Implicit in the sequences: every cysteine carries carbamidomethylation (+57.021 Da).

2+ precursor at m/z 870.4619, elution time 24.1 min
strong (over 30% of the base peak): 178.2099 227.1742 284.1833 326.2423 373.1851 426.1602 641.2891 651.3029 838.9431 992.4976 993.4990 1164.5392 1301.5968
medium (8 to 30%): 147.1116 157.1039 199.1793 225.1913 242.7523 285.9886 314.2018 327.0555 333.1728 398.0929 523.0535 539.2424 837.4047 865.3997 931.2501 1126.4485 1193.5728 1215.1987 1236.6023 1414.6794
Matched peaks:
147.1116  y1
199.1793  a2
227.1742  b2
326.2423  b3
651.3029  y12²⁺
992.4976  y9
993.4990  y9 13C
1164.5392  y11
1301.5968  y12
1414.6794  y13
Call: LIVIHGDGSSREESIK
Estimated confidence: very likely
Formula: C74H126N22O26 | Precursor error: -7.0 ppm | Bonds covered: 6 of 15 | From protein: YhcH/YjgK/YiaL family protein (Fjoh_4189, A5FC69) | Residues: 47-62 | Measured neutral mass: 1738.909 Da | Order taken from the database: G6-D7, G8-I15

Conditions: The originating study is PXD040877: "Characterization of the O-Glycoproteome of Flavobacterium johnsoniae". Sample origin: Flavobacterium johnsoniae UW101. The sample: strain: UW101; material: soluble fraction; extract: SDS-PAGE gel bands, trypsin digest. The protease here was trypsin. Mass spectrometer: Orbitrap Fusion Lumos.